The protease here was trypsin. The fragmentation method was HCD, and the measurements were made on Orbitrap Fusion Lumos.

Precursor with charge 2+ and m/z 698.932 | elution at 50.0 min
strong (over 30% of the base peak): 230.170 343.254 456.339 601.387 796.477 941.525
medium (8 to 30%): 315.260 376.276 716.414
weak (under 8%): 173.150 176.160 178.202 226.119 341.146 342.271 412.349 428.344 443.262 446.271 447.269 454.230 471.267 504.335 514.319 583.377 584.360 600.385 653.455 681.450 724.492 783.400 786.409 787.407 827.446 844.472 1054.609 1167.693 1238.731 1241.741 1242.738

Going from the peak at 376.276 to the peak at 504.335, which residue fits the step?
A difference of 128.059 is observed; it matches glutamine (Q), residue mass 128.059.

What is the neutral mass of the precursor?
Take the m/z, subtract 1.00728, multiply what remains by 2, and you get 1395.849 Da.

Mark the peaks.
376.276 [y1] | 504.335 [y2] | 601.387 [y3] | 716.414 [y4] | 844.472 [y5] | 941.525 [y6] | 471.267 [y6(2+)] | 1054.609 [y7] | 343.254 [b1] | 456.339 [b2] | 681.450 [b4] | 796.477 [b5] | 583.377 [y3-H2O] | 584.360 [y3-NH3] | 827.446 [y5-NH3] | 315.260 [a1] | 428.344 [a2] | 653.455 [a4] | 226.119 [PQ internal] | 341.146 [PQD internal] | 454.230 [LPQD internal] | 230.170 [tag ion]

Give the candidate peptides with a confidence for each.
* [TMT6plex]-LLPQDPQK[TMT6plex] - 0.99

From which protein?
Maleylacetoacetate isomerase (Gstz1, Q9WVL0), residues 88 to 95.

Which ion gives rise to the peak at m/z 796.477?
The peak at m/z 796.477 is assigned to b5, which represents the first 5 residues (LLPQD), charge 1+.

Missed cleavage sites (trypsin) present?
No missed sites.

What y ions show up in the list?
y1, y2, y3, y4, y5, y6 and y7.